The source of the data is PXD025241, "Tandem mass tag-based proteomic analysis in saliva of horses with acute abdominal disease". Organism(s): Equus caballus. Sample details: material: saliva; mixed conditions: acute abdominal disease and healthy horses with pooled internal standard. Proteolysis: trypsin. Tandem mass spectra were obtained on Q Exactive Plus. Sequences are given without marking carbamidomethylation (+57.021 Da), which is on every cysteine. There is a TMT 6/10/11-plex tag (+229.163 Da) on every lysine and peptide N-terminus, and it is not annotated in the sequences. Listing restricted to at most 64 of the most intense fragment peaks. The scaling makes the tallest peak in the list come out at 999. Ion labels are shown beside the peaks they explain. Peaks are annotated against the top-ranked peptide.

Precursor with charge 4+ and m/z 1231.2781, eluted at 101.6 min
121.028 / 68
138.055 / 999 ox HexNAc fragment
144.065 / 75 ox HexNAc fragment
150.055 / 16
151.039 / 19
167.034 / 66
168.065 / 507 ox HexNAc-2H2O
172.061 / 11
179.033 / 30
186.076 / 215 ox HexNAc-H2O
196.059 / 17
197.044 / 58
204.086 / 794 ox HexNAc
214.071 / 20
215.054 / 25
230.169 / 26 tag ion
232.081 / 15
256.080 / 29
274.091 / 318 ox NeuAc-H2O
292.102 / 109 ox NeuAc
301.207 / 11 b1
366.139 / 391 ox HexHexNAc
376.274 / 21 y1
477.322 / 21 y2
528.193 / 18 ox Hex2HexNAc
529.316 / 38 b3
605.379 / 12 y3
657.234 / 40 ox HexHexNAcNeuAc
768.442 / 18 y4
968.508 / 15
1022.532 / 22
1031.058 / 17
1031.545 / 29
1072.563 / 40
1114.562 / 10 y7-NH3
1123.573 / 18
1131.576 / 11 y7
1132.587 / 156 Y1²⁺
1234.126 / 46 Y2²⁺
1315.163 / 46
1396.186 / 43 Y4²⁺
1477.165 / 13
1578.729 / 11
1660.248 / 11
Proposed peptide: ALDN(+2861.00)SSLYAEYQTK
Estimated probability: 0.90
Next best: nothing close
Monoisotopic mass: 4921.0832 Da
Error: +0.0 ppm
Backbone bonds with an ion: 7 of 13
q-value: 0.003
Neutral mass: 4921.083 Da